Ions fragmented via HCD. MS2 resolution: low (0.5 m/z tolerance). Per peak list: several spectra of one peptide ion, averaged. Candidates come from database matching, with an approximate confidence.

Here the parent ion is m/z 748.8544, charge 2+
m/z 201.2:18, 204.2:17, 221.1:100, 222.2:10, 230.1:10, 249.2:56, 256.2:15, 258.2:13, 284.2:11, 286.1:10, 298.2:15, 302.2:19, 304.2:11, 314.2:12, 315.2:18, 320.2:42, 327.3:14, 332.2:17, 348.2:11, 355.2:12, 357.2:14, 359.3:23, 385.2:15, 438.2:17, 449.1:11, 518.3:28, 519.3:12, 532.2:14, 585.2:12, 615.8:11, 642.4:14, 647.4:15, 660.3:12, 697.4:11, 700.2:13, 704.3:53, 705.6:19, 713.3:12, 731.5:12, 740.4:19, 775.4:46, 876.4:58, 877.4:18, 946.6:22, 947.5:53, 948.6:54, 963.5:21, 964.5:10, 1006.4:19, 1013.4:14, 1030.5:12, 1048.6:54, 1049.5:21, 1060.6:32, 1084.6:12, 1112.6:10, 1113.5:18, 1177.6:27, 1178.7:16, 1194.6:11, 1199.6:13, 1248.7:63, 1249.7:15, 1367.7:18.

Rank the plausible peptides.
TFAETATAGEWQGK
Conf.: 99%

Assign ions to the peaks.
204.2 (y2), 221.1 (a2), 249.2 (b2), 302.2 (b3-H2O), 314.2 (y3-H2O), 315.2 (y3-NH3), 320.2 (b3), 332.2 (y3), 518.3 (y4), 519.3 (y4 13C), 532.2 (b5-H2O), 647.4 (y5), 704.3 (y6), 775.4 (y7), 876.4 (y8), 877.4 (y8 13C), 947.5 (y9), 1030.5 (y10-H2O), 1048.6 (y10), 1049.5 (y10 13C), 1177.6 (y11), 1178.7 (y11 13C), 1248.7 (y12), 1249.7 (y12 13C)

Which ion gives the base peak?
You are looking at a2 at m/z 221.1, which corresponds to the first 2 residues (TF), charge 1+, minus CO.

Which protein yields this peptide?
Alkaline phosphatase (phoA, P00634), residues 232 to 245.

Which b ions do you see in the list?
b2 and b3.

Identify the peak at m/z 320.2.
What appears at m/z 320.2 is b3, namely the first 3 residues (TFA), charge 1+.